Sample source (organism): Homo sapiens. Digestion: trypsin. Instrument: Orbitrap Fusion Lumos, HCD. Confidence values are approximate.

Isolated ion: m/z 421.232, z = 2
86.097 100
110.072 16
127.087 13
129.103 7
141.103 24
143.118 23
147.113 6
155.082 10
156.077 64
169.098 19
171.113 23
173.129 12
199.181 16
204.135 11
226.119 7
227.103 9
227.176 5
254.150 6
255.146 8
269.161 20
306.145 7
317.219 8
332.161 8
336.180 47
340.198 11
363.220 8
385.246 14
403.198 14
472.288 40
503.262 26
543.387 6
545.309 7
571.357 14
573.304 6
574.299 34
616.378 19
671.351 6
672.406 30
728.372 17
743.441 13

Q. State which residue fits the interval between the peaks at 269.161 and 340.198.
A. Taking the difference yields 71.037, in agreement with alanine (A), residue mass 71.037.

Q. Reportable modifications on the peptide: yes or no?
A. Nope.

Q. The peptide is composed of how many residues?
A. Number of residues: 8.

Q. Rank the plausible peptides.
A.
1. IGPAYALH: 99%

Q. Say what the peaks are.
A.
m/z 156.077: y1
m/z 269.161: y2
m/z 340.198: y3
m/z 503.262: y4
m/z 574.299: y5
m/z 671.351: y6
m/z 336.180: y6++
m/z 728.372: y7
m/z 171.113: b2
m/z 573.304: b6
m/z 143.118: a2
m/z 545.309: a6
m/z 127.087: int(GP-CO)
m/z 141.103: int(PA-CO)
m/z 155.082: int(GP)
m/z 169.098: int(PA)
m/z 226.119: int(GPA)
m/z 306.145: int(AYA)
m/z 332.161: int(PAY)
m/z 403.198: int(PAYA)
m/z 86.097: L/I immonium
m/z 110.072: H immonium